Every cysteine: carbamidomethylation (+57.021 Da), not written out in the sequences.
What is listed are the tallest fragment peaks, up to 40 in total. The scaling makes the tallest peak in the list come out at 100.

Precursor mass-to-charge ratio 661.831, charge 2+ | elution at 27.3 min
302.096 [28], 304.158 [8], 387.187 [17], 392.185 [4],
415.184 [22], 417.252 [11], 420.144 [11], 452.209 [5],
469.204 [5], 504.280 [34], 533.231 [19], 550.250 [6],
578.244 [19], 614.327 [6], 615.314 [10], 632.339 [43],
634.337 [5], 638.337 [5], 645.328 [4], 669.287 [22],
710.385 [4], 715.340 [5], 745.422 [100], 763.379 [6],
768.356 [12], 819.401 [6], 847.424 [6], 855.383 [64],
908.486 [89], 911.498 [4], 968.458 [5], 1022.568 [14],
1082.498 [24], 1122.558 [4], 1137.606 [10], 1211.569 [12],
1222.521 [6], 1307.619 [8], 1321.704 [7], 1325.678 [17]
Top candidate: DADLYIQSGNVK
Assignment confidence: low
Not ruled out: DADIYIQSGNVK - low
Mass alone cannot separate the I and L versions.
Neutral mass: 1321.647 Da
Marked peaks for the first candidate:
- 417.252: y4
- 504.280: y5
- 632.339: y6
- 745.422: y7
- 908.486: y8
- 302.096: b3
- 415.184: b4
- 578.244: b5
- 819.401: b7
- 614.327: y6-H2O
- 615.314: y6-NH3
- 387.187: a4
- 550.250: a5
- 392.185: internal DLY

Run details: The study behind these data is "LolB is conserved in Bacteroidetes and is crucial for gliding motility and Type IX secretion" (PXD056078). The sample derives from Flavobacterium johnsoniae. Digestion: trypsin. What were the spectra measured on? timsTOF Pro.